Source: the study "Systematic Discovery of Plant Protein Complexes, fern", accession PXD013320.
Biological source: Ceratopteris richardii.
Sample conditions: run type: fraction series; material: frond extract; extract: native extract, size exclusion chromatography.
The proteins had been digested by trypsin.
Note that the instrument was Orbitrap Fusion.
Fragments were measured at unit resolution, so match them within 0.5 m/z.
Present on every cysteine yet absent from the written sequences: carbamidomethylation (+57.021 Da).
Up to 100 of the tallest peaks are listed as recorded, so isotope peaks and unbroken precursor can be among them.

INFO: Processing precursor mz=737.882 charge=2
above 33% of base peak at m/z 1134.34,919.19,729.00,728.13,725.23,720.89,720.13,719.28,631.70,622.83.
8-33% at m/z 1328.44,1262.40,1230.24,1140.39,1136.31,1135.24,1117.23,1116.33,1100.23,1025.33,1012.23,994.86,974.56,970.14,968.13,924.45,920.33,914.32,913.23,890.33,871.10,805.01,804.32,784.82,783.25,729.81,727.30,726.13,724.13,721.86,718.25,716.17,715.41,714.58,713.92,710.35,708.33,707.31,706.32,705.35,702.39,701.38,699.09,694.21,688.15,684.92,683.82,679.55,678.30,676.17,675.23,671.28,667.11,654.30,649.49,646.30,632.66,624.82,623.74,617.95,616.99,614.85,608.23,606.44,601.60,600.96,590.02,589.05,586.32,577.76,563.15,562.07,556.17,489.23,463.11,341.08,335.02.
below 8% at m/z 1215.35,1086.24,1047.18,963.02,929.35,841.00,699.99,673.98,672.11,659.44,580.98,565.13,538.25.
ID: VLQSQDELVQGMK (confidence 99%)
Mods: none
Elemental formula: C62H107N17O22S
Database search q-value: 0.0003
Source protein: V-type proton ATPase subunit E (KP509_19G020300, A0A8T2SK95)
Protein positions: 81-93
Measured neutral mass: 1473.749 Da
Residues the ladder does not order: V1-L2, G11-M12
Peak assignments:
335.02,y3
463.11,y4
562.07,y5
675.23,y6
804.32,y7
919.19,y8
1047.18,y9
1134.34,y10
1262.40,y11
631.70,y11^2
341.08,b3
556.17,b5
671.28,b6
913.23,b8
1012.23,b9
1140.39,b10
1328.44,b12
538.25,b5-H2O
783.25,b7-NH3
729.00,precursor-H2O^2
563.15,y5 M+1
914.32,b8 M+1
920.33,y8 M+1
1135.24,y10 M+1